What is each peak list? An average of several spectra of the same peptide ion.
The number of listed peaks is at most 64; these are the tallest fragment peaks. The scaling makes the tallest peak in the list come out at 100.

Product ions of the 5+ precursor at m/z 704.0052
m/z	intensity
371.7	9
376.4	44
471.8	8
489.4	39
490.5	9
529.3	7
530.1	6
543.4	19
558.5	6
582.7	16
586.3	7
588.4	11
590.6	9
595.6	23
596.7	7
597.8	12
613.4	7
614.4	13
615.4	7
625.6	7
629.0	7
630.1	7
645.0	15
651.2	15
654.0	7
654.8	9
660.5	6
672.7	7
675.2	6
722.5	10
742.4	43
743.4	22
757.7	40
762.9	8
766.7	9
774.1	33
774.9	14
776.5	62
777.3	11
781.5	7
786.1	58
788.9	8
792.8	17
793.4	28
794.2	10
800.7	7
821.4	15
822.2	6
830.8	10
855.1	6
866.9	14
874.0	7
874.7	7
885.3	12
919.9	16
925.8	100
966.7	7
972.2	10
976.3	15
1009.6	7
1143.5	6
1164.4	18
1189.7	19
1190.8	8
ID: (+229.16)-ELAAQPDVDGFLVGGASLK(+229.16)PEFVDIIK(+229.16) [0.99]
Mods: a TMT 6/10/11-plex tag on the N-terminus, a TMT 6/10/11-plex tag on K19 and a TMT 6/10/11-plex tag on K27 | Formula: C154[13C]12H266N33[15N]3O46 | Calculated monoisotopic mass: 3514.9896 Da | Intensity explained: 42% | Bond coverage: 10 of 26
Annotated peaks: 376.4 y1; 489.4 y2; 490.5 y2 isotope; 543.4 b3; 595.6 y8++; 614.4 b4; 645.0 y14+++; 742.4 b5; 743.4 b5 isotope; 774.1 y9++; 830.8 y10++; 874.0 y11++; 925.8 y22+++; 966.7 y14++; 1164.4 b19++; 1189.7 y8; 1190.8 y8 isotope

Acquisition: Taxonomy: Zea mays. Fragmentation: CID. The fragment scans are low resolution (about ±0.5 m/z).